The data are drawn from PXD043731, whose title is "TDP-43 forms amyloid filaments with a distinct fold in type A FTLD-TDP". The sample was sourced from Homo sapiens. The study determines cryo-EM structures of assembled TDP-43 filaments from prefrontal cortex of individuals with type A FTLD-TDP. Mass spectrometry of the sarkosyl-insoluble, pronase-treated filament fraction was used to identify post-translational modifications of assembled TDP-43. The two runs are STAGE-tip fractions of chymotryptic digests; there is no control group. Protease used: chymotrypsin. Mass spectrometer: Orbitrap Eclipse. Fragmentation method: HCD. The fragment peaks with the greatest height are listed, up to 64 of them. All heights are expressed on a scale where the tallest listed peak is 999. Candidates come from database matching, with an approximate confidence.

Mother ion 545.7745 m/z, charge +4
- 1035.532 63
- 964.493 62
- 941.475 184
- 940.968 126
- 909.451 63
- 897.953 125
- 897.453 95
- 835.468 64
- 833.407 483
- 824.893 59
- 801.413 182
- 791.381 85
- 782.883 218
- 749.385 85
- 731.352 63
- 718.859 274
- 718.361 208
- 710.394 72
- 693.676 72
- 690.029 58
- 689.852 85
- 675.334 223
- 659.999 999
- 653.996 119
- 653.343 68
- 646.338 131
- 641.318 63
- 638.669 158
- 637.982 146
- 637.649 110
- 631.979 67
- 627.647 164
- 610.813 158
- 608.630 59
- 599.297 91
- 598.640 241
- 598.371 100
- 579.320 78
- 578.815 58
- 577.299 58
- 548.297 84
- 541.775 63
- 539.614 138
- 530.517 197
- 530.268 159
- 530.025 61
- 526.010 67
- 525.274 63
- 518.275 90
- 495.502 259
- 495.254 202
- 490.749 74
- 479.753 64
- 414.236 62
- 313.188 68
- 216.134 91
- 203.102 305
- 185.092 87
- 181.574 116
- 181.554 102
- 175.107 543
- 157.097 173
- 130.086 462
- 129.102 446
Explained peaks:
y6: 835.468
y7: 964.493
y8: 1035.532
y8++: 518.275
y10++: 610.813
y11++: 646.338
y12++: 689.852
y13++: 718.361
y14++: 782.883
y15++: 833.407
y16++: 897.453
y16+++: 598.640
y17++: 940.968
y17+++: 627.647
y18+++: 659.999
y18++++: 495.254
y19+++: 693.676
b2: 203.102
y10-CH4SO++: 578.815
y15-NH3++: 824.893
b2-H2O: 185.092
b6-NH3: 599.297
a2: 175.107
internal SK: 216.134
internal PSK: 313.188
internal TPSK: 414.236
y18++++ isotope: 495.502
y10-CH4SO++ isotope: 579.320
y13++ isotope: 718.859
y16++ isotope: 897.953
y17++ isotope: 941.475
First choice: TTPSKTEGSAGQAEAKRKM[Oxidation]W
Estimated confidence: 99%
Modified residues: oxidation on M19
Formula: C91H150N28O32S
Mass error: -0.1 ppm
Matched intensity: 59%
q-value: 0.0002
Residues whose order the peaks leave open: G11-Q12, A15-W20